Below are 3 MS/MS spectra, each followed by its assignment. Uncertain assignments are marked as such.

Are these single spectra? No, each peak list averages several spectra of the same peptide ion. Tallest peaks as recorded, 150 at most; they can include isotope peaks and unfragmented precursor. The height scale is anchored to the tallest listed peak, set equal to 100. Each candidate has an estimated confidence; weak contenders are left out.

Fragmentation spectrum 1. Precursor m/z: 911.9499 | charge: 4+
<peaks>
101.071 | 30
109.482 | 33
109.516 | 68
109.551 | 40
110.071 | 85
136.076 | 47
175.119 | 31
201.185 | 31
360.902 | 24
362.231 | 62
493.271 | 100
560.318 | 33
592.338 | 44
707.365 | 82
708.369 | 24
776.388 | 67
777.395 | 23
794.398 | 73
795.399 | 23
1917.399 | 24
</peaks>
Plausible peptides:
* (itraq8)-GMVDSVFQAPM(ox)GTGTHHAVLSSYEYVSQGLR, 60%
* something unlisted, 40%
Matched peaks:
immonium Q 101.07
immonium H 110.07
immonium Y 136.08
y1 175.12
b1 362.23
b2 493.27
b3 592.34
b4 707.37
b4 isotope 708.37
b5-H2O 776.39
b5-H2O isotope 777.40
b5 794.40
b5 isotope 795.40

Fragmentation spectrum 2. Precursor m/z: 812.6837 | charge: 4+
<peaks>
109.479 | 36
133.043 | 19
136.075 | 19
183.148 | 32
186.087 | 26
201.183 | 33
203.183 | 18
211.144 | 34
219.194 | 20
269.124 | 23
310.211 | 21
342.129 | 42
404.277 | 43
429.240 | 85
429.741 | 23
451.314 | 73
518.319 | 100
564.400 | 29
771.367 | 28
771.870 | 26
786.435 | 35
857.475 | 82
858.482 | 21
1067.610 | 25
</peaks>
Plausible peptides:
* (itraq8)-VNPGNAPLVVGQLLDDEC(cam)PEDFIK(itraq8), 90%
PTMs: an iTRAQ 8-plex tag on the N-terminus, carbamidomethylation on C18 and an iTRAQ 8-plex tag on K24
Matched peaks:
immonium C(cam) 133.04
internal PL-CO 183.15
internal NA 186.09
internal PL 211.14
internal NPG 269.12
internal PLV 310.21
internal PED 342.13
b1 404.28
y1 451.31
b2 518.32
y2 564.40
b5 786.44
b6 857.48
b6 isotope 858.48
b8 1067.61

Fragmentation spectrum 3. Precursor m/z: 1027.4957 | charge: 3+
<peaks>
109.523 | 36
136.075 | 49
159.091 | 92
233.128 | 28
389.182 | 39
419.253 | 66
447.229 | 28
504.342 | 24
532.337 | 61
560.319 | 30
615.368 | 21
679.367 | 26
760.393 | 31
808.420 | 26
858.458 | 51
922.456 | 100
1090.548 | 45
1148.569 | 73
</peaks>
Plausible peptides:
* (itraq8)-NIM(ox)ENPAWYTQYTPYQAEISQGR, 90%
PTMs: an iTRAQ 8-plex tag on the N-terminus and oxidation on M3
Matched peaks:
immonium Y 136.08
immonium W 159.09
internal PYQ 389.18
b1 419.25
y4 447.23
a2 504.34
b2 532.34
y5 560.32
b3-CH4SO 615.37
b3 679.37
y7 760.39
b4 808.42
b5-CH4SO 858.46
b5 922.46
b7 1090.55
y10 1148.57

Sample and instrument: Sample species: Arabidopsis thaliana. Ion dissociation was performed by HCD.